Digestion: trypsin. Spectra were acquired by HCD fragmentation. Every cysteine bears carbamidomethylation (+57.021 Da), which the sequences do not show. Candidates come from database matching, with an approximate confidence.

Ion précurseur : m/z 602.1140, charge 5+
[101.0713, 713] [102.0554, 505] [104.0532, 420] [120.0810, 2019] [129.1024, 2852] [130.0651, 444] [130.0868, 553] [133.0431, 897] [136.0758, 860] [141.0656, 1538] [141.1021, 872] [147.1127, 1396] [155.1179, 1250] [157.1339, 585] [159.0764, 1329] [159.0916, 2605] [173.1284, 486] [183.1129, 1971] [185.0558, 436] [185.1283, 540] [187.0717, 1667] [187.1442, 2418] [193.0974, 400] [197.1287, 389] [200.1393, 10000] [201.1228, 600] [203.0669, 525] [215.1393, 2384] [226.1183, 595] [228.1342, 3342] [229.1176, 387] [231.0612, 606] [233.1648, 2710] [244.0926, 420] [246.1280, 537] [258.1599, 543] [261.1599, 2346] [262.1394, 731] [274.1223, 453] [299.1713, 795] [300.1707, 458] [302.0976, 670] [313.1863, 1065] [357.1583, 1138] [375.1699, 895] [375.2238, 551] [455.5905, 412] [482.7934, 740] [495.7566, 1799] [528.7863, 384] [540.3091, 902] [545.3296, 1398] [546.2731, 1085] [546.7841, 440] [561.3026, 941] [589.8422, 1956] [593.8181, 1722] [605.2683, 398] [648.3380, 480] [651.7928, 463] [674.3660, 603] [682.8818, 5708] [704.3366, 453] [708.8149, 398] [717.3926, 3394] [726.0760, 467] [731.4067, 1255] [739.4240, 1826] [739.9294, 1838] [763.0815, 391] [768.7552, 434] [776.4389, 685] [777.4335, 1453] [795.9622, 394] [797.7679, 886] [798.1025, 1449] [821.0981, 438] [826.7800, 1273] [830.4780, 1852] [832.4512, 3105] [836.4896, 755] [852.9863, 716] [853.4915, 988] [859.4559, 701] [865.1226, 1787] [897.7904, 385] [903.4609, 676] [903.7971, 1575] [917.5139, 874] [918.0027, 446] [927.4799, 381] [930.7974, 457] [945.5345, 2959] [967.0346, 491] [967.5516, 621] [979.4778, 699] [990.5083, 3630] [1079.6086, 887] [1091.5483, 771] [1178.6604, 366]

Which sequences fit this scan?
NLADDSSENKVENLLWVDKYKPTSLK (confident)

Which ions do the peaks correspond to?
200.1393 (a2); 682.8818 (y11++); 228.1342 (b2); 129.1024 (y1-H2O); 159.0916 (imm(W)); 589.8422 (y10++); 739.9294 (y12++ 13C); 739.4240 (y12++); 865.1226 (y22+++); 903.7971 (y23+++ 13C); 798.1025 (y20+++ 13C); 545.3296 (y5); 147.1127 (y1); 826.7800 (y21+++); 853.4915 (y14++ 13C); 540.3091 (y9++); 1079.6086 (y9); 797.7679 (y20+++); 917.5139 (y15++); 136.0758 (imm(Y)); 299.1713 (b3); 836.4896 (y7); 482.7934 (y8++); 852.9863 (y14++); 903.4609 (y23+++); 302.0976 (int ADD); 674.3660 (y11-NH3++); 130.0868 (y1-NH3); 102.0554 (imm(E)); 967.0346 (y16++); 651.7928 (b12++); 768.7552 (y19+++); 455.5905 (y11+++); 708.8149 (b13++); 795.9622 (y13++)

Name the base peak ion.
For m/z 200.1393, the assignment is a2: the first 2 residues (NL), charge 1+, minus CO.

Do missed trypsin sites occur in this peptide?
2, C-terminal to K10 and K19.

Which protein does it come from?
Replication factor C subunit 1 (RFC1, P35251), residues 571 to 596.